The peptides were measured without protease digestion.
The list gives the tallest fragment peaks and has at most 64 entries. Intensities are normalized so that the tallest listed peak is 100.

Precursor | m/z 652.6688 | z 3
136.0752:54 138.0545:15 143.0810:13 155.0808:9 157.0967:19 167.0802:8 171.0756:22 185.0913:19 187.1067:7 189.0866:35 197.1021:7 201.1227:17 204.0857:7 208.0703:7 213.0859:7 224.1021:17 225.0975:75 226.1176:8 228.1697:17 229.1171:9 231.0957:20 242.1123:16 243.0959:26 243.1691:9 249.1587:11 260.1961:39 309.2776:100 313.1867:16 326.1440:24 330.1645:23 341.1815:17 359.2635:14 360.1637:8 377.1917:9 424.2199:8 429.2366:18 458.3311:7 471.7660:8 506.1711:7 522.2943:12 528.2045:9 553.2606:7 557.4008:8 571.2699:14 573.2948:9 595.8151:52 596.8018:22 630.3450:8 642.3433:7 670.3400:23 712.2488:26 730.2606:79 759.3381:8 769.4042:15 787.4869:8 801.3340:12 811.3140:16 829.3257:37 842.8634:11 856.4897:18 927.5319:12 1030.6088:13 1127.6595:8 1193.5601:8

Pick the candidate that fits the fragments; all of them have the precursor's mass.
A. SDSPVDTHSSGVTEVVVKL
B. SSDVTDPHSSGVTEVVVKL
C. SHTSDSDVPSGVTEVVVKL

C

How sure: 0.99
Peaks accounted for: a2 (197.10) | PSG-H2O internal (224.10) | b2 (225.10) | PSG internal (242.11) | y2-NH3 (243.17) | y2 (260.20) | b3 (326.14) | VTE internal (330.16) | VPSG internal (341.18) | y3 (359.26) | y4 (458.33) | b5 (528.20) | y5 (557.40) | PSGVTE internal (571.27) | b7-H2O (712.25) | b7 (730.26) | y7 (787.49) | a8 (801.33) | b8-H2O (811.31) | b8 (829.33) | y10 (1030.61) | y11 (1127.66)